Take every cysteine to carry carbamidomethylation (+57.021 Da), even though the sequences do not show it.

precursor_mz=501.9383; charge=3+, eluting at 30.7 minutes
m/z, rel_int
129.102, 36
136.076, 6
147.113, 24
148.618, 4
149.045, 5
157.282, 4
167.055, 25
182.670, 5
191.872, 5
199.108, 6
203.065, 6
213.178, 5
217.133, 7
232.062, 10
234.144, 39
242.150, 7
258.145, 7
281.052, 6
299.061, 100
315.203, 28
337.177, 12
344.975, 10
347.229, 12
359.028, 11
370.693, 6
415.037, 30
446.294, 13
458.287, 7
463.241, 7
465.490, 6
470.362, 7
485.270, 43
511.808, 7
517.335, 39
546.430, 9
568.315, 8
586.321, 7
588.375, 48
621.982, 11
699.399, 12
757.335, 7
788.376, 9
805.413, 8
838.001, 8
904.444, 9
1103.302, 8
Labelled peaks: 588.375 = y6 | 485.270 = b5 | 234.144 = y2 | 517.335 = y5 | 129.102 = y1-H2O | 147.113 = y1 | 446.294 = y4 | 337.177 = b7++ | 347.229 = y3 | 699.399 = y7-NH3 | 788.376 = b8 | 568.315 = b6-H2O | 242.150 = internal AAV | 586.321 = b6 | 258.145 = b2
Putative peptide: KQ[Deamidated]GGITSDQAAVISK
How sure: secure
Next best: none
Calculated monoisotopic mass: 1502.7940 Da
Precursor error: -0.6 ppm
Explained intensity: 46%
From protein: COMM domain-containing protein 1 (COMMD1, Q8N668)
Taxon: Homo sapiens
Measured neutral mass: 1502.793 Da
Residues whose order the peaks leave open: K1-Q2, G3-I5

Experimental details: Organism: Homo sapiens. The digesting enzyme was trypsin. Acquired with HCD fragmentation.